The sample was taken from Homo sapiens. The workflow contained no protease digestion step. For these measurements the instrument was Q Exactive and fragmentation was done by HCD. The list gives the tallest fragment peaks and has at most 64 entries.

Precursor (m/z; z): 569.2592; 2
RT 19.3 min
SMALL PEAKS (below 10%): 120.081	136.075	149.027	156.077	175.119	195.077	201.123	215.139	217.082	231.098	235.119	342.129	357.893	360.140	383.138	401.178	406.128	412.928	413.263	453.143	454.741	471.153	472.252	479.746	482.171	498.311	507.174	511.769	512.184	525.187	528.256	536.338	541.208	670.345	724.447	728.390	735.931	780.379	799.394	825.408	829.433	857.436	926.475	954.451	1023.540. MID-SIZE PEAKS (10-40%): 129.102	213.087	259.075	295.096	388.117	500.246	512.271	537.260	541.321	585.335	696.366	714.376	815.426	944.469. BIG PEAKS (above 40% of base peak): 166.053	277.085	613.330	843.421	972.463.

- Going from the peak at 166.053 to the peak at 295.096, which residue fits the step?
  The gap comes to 129.043. The residue that fits is glutamate (E), residue mass 129.043.

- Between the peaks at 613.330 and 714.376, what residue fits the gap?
  Gap: 101.046 | Match: threonine (T) | Residue mass: 101.048

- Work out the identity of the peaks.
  [(166.053, "y1"), (295.096, "y2"), (525.187, "y4"), (401.178, "b3"), (500.246, "b4"), (613.330, "b5"), (714.376, "b6"), (843.421, "b7"), (972.463, "b8"), (231.098, "y2-CH4SO"), (277.085, "y2-H2O"), (360.140, "y3-CH4SO"), (406.128, "y3-H2O"), (507.174, "y4-H2O"), (696.366, "b6-H2O"), (825.408, "b7-H2O"), (954.451, "b8-H2O"), (217.082, "a2"), (472.252, "a4"), (585.335, "a5"), (815.426, "a7"), (944.469, "a8"), (537.260, "p-CH4SO 2+"), (215.139, "internal IT")]

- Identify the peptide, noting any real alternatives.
  DERVITEEM(ox) (confidence 99%)

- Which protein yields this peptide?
  Band 4.1-like protein 2 (EPB41L2, O43491), residues 701 to 709.